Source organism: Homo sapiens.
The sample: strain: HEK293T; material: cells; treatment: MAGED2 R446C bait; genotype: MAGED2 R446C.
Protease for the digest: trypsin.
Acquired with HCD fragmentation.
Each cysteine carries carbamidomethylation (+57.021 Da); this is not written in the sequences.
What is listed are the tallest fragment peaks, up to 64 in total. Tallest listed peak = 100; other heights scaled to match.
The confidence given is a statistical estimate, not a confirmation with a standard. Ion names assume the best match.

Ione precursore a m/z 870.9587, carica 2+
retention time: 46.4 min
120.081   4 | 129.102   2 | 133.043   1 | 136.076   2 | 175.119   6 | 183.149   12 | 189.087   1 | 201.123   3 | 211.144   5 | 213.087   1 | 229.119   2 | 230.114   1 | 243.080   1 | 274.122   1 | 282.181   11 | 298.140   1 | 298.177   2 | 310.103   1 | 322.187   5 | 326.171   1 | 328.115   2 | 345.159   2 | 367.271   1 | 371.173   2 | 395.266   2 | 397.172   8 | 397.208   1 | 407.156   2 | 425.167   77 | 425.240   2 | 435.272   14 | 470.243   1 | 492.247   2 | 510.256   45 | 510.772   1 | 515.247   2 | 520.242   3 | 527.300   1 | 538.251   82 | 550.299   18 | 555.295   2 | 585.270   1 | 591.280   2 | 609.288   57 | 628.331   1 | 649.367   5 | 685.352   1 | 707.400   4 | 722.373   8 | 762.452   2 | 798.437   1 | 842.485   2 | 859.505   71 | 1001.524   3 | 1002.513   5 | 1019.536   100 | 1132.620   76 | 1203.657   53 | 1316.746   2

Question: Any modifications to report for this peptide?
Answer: Yes. On the peptide: cyclisation to pyroglutamate on the N-terminus.

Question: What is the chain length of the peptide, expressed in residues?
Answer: A total of 15 residues.

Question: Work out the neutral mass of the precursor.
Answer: 1739.903 Da, the result of (m/z minus 1.00728) times 2.

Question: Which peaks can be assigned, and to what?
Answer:
175.119	y1 +R
322.187	y2 +F
435.272	y3 +L
550.299	y4 +D
649.367	y5 +V
762.452	y6 +L
859.505	y7 +P
1019.536	y8 +C
1132.620	y9 +L
1203.657	y10 +A
1316.746	y11 +L
707.400	y12++ +P
213.087	b2 +(-17.03)-QT
328.115	b3 +D
425.167	b4 +P
538.251	b5 +L
609.288	b6 +A
722.373	b7 +L
842.485	y7-NH3
1001.524	y8-H2O
1002.513	y8-NH3
310.103	b3-H2O
407.156	b4-H2O
520.242	b5-H2O
591.280	b6-H2O
397.172	a4
510.256	a5
183.149	PL-CO internal
201.123	DL-CO internal
211.144	PL internal
229.119	DL internal
274.122	LC internal
282.181	PLA internal
326.171	DPL internal
345.159	ALC internal
371.173	LCP internal
395.266	PLAL internal
397.208	DPLA internal
425.240	PLVD internal
470.243	CPLV internal
555.295	PLALC internal
120.081	immonium F
133.043	immonium C(cam)

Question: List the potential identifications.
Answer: (-17.03)-QTDPLALCPLVDLFR
Posterior probability: 0.99

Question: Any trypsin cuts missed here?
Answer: None were missed.